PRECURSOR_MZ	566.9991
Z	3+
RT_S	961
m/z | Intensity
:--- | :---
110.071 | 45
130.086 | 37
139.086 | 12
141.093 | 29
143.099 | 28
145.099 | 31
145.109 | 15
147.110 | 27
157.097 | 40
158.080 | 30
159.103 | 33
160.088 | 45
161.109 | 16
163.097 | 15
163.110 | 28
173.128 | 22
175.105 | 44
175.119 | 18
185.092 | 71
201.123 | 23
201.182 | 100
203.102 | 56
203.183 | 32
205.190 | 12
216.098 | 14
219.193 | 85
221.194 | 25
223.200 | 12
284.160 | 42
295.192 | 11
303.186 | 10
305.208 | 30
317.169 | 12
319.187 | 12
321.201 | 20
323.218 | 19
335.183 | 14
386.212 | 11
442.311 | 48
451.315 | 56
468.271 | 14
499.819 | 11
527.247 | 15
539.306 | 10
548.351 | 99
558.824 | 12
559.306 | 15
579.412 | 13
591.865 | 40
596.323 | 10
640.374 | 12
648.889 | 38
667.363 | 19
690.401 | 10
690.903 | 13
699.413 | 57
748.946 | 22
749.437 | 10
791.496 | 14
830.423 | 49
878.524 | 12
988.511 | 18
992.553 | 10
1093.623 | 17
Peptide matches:
1. TTVTNSPDK[iTRAQ8plex]K[iTRAQ8plex] (prob. 0.99)
Mods: an iTRAQ 8-plex tag on K9 and an iTRAQ 8-plex tag on K10 | Calculated monoisotopic mass: 1697.9773 Da | Precursor mass error: -1.1 ppm | Bonds covered: 8 of 9 | Protein's organism: Penaeus vannamei | Order taken from the database: none
Identified fragments: 548.351 [y4++] | 185.092 [b2-H2O] | 699.413 [y7++] | 451.315 [y1] | 203.102 [b2] | 442.311 [y2++] | 175.105 [a2] | 284.160 [b3-H2O] | 591.865 [y5++] | 648.889 [y6++] | 748.946 [y8++] | 690.903 [y7-NH3++] | 640.374 [y6-NH3++] | 499.819 [y3++] | 690.401 [y7-H2O++]

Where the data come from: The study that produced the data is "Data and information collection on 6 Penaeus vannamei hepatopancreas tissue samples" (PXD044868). Sample species: Penaeus vannamei. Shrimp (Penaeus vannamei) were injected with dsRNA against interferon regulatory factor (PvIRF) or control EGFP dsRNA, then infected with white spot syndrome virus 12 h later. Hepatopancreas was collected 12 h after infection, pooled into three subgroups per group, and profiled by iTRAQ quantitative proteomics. Sample conditions: material: hepatopancreas; treatment: white spot syndrome virus infection; time: 12 h post infection. Digestion protease: trypsin. Mass spectrometer used: Q Exactive HF.